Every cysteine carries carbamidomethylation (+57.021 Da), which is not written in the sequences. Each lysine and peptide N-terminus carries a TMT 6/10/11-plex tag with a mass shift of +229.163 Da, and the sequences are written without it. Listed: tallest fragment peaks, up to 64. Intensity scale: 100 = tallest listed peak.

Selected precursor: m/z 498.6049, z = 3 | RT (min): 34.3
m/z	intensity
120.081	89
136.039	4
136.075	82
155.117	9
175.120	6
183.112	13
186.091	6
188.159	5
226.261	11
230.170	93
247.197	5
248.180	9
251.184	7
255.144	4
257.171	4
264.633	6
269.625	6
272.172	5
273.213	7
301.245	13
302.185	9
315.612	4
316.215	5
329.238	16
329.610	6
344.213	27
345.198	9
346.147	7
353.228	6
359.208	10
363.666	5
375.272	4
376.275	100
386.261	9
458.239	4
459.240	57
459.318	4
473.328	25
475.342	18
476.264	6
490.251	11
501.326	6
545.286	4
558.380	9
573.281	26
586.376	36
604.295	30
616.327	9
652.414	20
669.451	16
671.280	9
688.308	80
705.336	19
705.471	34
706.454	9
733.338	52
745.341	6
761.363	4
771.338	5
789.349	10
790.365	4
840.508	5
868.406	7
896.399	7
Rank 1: NDNDTFT[-18.0106]VK [0.90]
Calculated mass: 1492.7928 Da | Share of listed intensity explained: 48% | Bond coverage: 8 of 8 | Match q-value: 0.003 | Stretches of unproven order: none
Identified fragments: 120.081 F immonium, 230.170 cleaved tag, 316.215 a1+, 344.213 b1+, 353.228 y4++, 376.275 y1+, 459.240 b2+, 475.342 y2+, 545.286 a3+, 558.380 y3+, 573.281 b3+, 671.280 b4-NH3+, 688.308 b4+, 761.363 a5+, 771.338 b5-H2O+, 789.349 b5+

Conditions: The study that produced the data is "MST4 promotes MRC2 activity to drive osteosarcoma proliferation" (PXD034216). The sample was taken from Homo sapiens. enzyme=trypsin. The measurements used Orbitrap Fusion as the mass spectrometer and HCD for fragmentation.